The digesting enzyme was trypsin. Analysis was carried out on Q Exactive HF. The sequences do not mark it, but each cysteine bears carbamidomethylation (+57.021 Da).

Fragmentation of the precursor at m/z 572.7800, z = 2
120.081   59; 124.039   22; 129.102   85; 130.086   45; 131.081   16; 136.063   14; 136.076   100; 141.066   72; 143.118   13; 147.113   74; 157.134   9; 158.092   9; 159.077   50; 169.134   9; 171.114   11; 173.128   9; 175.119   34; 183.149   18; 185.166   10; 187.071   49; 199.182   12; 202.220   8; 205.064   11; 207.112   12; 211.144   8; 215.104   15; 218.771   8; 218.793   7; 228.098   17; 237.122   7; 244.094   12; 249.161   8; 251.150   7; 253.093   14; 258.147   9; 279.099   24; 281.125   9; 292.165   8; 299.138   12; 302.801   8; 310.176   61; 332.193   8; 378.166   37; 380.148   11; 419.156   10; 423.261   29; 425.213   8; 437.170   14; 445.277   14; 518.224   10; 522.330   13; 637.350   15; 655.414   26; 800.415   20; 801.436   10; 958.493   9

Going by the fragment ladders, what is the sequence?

Charge 2+ and m/z 572.7800 put the neutral mass of the precursor at 1143.545 Da.

In the y series, reading runs from the C-terminus and begins at water plus a proton (19.018):
y1 147.113: +128.095 = K
y2 310.176: +163.063 = Y
y3 423.261: +113.085 = L/I
y4 522.330: +99.069 = V
y5 637.350: +115.020 = D
y6 800.415: +163.065 = Y
y8 958.493: +158.078 = a gap, perhaps A + S, or G + T
Delta mass, final y ion to intact peptide (MH+): 186.06 = a gap, perhaps W, or A + D, or E + G

Start at 1.007 (a proton) and follow the b series from the N-terminus:
b? 187.071: +186.064 = a gap, perhaps W, or A + D, or E + G
b? 244.094: +57.023 = G

Across the two ladders, b 244.094 to the complement of y 800.415: 101.05 = T

So far the sequence reads [186.064 Da]GTYDVLYK, with masses in place of the unread parts. L is written for L/I.

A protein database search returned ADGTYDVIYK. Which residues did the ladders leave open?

The gap of 186.064 is AD, calculated 186.064.
Calculated mass 1143.545 Da; observed 1143.545 Da.

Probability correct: 0.99
Peak identities:
* 136.08 = Y immonium
* 129.10 = y1-H2O
* 147.11 = y1
* 310.18 = y2
* 159.08 = a2
* 187.07 = b2
* 130.09 = y1-NH3
* 378.17 = int YDV
* 423.26 = y3
* 800.42 = y6
* 637.35 = y5
* 437.17 = int DGTY
* 522.33 = y4
* 244.09 = b3
* 380.15 = int TYD
* 958.49 = y8
* 292.17 = y2-H2O